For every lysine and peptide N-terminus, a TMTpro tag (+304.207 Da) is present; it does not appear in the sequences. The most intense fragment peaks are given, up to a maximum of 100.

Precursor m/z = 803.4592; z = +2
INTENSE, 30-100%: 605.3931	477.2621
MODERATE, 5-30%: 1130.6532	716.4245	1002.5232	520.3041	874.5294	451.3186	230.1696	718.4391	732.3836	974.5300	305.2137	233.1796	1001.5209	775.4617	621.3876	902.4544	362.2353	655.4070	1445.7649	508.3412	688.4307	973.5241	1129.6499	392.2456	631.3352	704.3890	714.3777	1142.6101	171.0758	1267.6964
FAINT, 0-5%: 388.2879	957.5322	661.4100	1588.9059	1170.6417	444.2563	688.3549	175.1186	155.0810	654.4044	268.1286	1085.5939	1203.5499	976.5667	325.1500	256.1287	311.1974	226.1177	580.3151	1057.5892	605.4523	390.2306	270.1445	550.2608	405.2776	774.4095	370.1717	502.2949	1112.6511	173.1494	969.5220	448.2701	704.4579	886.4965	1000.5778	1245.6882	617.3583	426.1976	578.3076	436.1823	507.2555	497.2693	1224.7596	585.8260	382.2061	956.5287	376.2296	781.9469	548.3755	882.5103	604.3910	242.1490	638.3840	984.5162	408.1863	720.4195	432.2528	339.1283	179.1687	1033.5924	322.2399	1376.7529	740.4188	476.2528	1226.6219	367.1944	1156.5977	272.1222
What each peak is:
155.0810,internal PG
171.0758,internal P(ox)G
256.1287,internal PGT
270.1445,internal P(ox)GV
272.1222,internal GTP(ox)
305.2137,cleaved tag
362.2353,b1
367.1944,internal P(ox)GVP
426.1976,internal PGTP(ox)G
451.3186,y1
477.2621,b2
508.3412,y2
605.3931,y3
631.3352,b4
704.3890,a5
704.4579,y4
714.3777,b5-H2O
732.3836,b5
874.5294,y6
902.4544,b7
973.5241,a8
1001.5209,b8
1129.6499,y9
Leading candidate: GDPGTP(ox)GVPGK
Estimated confidence: 0.75

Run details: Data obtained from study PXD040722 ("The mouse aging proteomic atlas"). Source organism: Mus musculus. The digesting enzyme was trypsin. Spectrometer: Orbitrap Fusion Lumos.